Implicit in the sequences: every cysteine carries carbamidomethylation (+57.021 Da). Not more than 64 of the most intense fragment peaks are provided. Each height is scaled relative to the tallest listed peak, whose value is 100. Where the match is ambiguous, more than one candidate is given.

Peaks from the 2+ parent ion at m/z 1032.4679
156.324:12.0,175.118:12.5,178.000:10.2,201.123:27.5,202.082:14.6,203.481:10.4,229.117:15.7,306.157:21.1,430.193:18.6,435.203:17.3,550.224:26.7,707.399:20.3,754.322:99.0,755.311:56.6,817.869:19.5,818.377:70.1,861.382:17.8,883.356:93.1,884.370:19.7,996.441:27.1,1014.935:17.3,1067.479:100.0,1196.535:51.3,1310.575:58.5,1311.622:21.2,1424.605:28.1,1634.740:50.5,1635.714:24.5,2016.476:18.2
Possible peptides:
1. DLNSPLNNEALEGFDEMR (99%)
Modifications: none
Formula: C86H134N24O33S
Share of listed intensity explained: 71%
Bond coverage: 14 of 17
From protein: FYVE and coiled-coil domain-containing protein 1 (FYCO1, Q9BQS8)
Position in protein: 219-236
Taxon: Homo sapiens
Neutral mass: 2062.921 Da
Identified fragments: 175.118 y(1) +R; 306.157 y(2) +M; 435.203 y(3) +E; 550.224 y(4) +D; 754.322 y(6) +GF; 883.356 y(7) +E; 996.441 y(8) +L; 1067.479 y(9) +A; 1196.535 y(10) +E; 1310.575 y(11) +N; 1424.605 y(12) +N; 1634.740 y(14) +PL; 817.869 y(14)^2+; 861.382 y(15)^2+ +S; 229.117 b(2) +DL; 430.193 b(4) +NS; 201.123 a(2); 202.082 int(NS)

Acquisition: The sample material stems from Homo sapiens. Fragmented using HCD.